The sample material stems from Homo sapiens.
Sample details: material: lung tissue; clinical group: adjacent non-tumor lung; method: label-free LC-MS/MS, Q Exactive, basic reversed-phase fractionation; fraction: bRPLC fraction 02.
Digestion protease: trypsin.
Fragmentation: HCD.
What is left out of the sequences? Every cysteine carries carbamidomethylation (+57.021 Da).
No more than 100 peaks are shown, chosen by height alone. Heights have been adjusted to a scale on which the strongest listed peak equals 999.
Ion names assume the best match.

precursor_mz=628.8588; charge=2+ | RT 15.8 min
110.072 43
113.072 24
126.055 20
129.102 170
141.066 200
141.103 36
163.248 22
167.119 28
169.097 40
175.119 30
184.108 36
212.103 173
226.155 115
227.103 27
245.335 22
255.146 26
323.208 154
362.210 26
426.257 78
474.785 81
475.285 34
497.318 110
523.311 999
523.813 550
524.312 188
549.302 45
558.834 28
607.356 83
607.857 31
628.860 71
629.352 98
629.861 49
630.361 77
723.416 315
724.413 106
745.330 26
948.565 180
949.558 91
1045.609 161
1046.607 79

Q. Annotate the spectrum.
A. [(523.311, "y9²⁺"), (523.813, "y9²⁺ 13C"), (723.416, "y6"), (141.066, "b1"), (524.312, "y9²⁺ 13C2"), (948.565, "y8"), (212.103, "b2"), (1045.609, "y9"), (323.208, "int PPK"), (226.155, "int PK"), (497.318, "y4"), (724.413, "y6 13C"), (474.785, "y8²⁺"), (1046.607, "y9 13C"), (426.257, "y7²⁺"), (628.860, "prec²⁺"), (549.302, "int PPKPE"), (169.097, "int AP"), (141.103, "int AP-CO"), (184.108, "a2"), (475.285, "y8²⁺ 13C"), (175.119, "y1"), (558.834, "y10²⁺"), (227.103, "int PE"), (362.210, "y6²⁺"), (255.146, "y2-NH3"), (113.072, "a1")]

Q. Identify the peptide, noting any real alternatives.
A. [+43.0058]-PAPPKPEPKPR
Confidence in the match: 0.99